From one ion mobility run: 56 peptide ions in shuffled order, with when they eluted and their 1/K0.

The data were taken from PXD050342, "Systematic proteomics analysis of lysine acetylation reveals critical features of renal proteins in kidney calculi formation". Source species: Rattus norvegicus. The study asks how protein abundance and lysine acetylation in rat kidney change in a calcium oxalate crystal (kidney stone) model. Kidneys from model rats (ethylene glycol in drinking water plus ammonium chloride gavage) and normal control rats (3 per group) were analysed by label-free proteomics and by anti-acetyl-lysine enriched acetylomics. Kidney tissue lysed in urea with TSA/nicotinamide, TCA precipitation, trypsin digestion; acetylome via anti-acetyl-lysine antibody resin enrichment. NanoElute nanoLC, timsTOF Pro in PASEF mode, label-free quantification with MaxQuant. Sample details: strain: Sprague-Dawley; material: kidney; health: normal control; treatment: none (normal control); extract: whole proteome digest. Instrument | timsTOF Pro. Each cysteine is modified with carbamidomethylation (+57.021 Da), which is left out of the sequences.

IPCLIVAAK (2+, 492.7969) RT 48.5 min; 1/K0 = 0.824
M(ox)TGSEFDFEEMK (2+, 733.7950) RT 47.5 min; 1/K0 = 1.006
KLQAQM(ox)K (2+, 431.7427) RT 4.9 min; 1/K0 = 0.800
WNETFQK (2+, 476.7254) RT 21.0 min; 1/K0 = 0.824
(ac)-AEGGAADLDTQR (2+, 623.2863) RT 23.2 min; 1/K0 = 0.982
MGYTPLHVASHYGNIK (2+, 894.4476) RT 33.6 min; 1/K0 = 1.199
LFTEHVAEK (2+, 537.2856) RT 15.8 min; 1/K0 = 0.899
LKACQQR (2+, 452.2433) RT 5.8 min; 1/K0 = 0.806
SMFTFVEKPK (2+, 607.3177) RT 41.7 min; 1/K0 = 0.959
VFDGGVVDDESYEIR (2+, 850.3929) RT 49.9 min; 1/K0 = 1.092
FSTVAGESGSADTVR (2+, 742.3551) RT 21.1 min; 1/K0 = 1.008
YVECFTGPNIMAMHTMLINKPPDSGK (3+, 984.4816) RT 68.7 min; 1/K0 = 1.128
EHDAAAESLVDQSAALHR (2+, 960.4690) RT 31.0 min; 1/K0 = 1.239
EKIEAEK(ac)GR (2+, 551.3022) RT 10.3 min; 1/K0 = 0.892
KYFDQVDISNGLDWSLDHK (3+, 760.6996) RT 64.8 min; 1/K0 = 1.004
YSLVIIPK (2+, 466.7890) RT 56.6 min; 1/K0 = 0.830
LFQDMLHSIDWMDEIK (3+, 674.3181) RT 80.3 min; 1/K0 = 0.879
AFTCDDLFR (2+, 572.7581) RT 50.3 min; 1/K0 = 0.923
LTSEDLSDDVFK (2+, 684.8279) RT 49.5 min; 1/K0 = 0.998
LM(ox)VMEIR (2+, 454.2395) RT 37.7 min; 1/K0 = 0.845
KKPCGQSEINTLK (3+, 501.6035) RT 8.3 min; 1/K0 = 0.808
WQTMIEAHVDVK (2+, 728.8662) RT 43.2 min; 1/K0 = 1.040
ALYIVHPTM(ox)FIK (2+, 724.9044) RT 55.8 min; 1/K0 = 1.027
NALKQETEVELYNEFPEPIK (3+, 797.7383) RT 62.6 min; 1/K0 = 1.040
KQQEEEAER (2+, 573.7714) RT 4.6 min; 1/K0 = 0.876
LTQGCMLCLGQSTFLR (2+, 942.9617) RT 71.7 min; 1/K0 = 1.151
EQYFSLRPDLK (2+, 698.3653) RT 46.9 min; 1/K0 = 1.011
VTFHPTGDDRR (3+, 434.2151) RT 8.8 min; 1/K0 = 0.757
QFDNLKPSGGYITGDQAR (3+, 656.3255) RT 35.4 min; 1/K0 = 0.892
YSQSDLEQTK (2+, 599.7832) RT 12.3 min; 1/K0 = 0.917
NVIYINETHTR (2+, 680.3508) RT 21.2 min; 1/K0 = 1.017
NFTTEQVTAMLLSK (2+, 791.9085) RT 76.0 min; 1/K0 = 1.066
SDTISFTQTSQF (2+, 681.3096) RT 60.1 min; 1/K0 = 0.975
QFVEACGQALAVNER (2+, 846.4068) RT 39.4 min; 1/K0 = 1.101
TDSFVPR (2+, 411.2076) RT 20.1 min; 1/K0 = 0.763
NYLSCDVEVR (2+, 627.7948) RT 32.8 min; 1/K0 = 0.993
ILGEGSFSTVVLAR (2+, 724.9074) RT 65.7 min; 1/K0 = 1.016
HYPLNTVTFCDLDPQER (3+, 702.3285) RT 56.3 min; 1/K0 = 0.989
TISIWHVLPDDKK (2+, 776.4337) RT 51.3 min; 1/K0 = 1.089
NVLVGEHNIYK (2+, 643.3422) RT 24.3 min; 1/K0 = 1.000
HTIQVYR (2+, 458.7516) RT 10.8 min; 1/K0 = 0.841
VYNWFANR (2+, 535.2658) RT 47.9 min; 1/K0 = 0.881
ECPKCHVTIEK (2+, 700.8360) RT 8.1 min; 1/K0 = 0.981
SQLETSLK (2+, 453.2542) RT 16.2 min; 1/K0 = 0.835
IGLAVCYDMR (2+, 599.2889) RT 52.8 min; 1/K0 = 0.946
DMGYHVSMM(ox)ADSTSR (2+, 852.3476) RT 26.7 min; 1/K0 = 1.094
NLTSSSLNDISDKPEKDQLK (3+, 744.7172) RT 29.5 min; 1/K0 = 1.014
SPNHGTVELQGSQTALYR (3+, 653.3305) RT 29.0 min; 1/K0 = 0.856
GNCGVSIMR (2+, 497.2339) RT 21.2 min; 1/K0 = 0.857
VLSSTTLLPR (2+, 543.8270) RT 43.7 min; 1/K0 = 0.917
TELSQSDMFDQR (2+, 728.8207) RT 35.0 min; 1/K0 = 1.014
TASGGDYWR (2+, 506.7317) RT 18.7 min; 1/K0 = 0.852
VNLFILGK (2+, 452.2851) RT 66.1 min; 1/K0 = 0.811
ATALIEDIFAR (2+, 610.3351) RT 75.2 min; 1/K0 = 0.946
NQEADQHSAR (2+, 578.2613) RT 4.2 min; 1/K0 = 0.894
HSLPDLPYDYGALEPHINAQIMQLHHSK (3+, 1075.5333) RT 65.7 min; 1/K0 = 1.166